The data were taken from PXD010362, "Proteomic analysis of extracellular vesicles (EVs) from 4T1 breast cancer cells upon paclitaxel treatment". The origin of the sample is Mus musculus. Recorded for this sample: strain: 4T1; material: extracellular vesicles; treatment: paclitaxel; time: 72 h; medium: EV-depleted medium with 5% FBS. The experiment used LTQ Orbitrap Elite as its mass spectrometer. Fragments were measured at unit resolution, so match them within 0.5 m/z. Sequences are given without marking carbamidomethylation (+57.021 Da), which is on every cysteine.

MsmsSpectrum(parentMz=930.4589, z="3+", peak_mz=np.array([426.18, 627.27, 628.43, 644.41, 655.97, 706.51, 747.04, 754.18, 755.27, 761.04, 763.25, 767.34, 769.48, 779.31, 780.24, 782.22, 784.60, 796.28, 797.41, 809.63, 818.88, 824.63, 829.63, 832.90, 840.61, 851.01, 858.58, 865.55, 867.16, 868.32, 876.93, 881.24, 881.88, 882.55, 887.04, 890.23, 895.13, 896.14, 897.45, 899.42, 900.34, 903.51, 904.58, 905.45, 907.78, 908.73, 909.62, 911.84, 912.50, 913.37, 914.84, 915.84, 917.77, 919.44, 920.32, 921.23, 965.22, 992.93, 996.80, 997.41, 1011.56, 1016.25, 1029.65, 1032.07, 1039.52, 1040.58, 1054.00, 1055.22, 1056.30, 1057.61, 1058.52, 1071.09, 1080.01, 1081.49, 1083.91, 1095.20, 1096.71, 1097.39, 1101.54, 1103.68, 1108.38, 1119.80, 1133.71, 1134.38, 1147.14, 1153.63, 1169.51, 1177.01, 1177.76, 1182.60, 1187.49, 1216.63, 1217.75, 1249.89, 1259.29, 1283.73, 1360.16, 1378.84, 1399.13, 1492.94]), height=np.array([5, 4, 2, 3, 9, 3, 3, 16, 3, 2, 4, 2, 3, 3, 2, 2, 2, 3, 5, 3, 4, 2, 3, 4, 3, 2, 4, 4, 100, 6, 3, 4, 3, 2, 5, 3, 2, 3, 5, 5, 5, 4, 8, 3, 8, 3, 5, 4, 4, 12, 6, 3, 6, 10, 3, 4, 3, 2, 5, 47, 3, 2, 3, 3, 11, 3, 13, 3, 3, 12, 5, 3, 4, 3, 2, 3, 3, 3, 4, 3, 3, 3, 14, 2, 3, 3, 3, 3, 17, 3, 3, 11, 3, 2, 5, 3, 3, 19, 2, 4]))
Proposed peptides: {"SGEYSCIFLPEPVGRSEINVEGPPR": "very strong"}
Modified residues: only the fixed ones | Monoisotopic mass: 2788.3490 Da | Mass error: +2.1 ppm | Bond coverage: 7 of 24 | Taxon: Mus musculus | Stretches of unproven order: S1-S5, F8-L9, P10-E11, P12-V13, G14-E21, G22-R25
Fragment ions: 426.18 = y(4) | 655.97 = y(12)²⁺ | 754.18 = y(14)²⁺ | 797.41 = b(7) | 867.16 = y(16)²⁺ | 997.41 = y(18)²⁺ | 1039.52 = b(9)-H2O | 1040.58 = b(9)-H2O+i | 1054.00 = y(19)²⁺ | 1057.61 = b(9) | 1058.52 = b(9)+i | 1133.71 = y(20)²⁺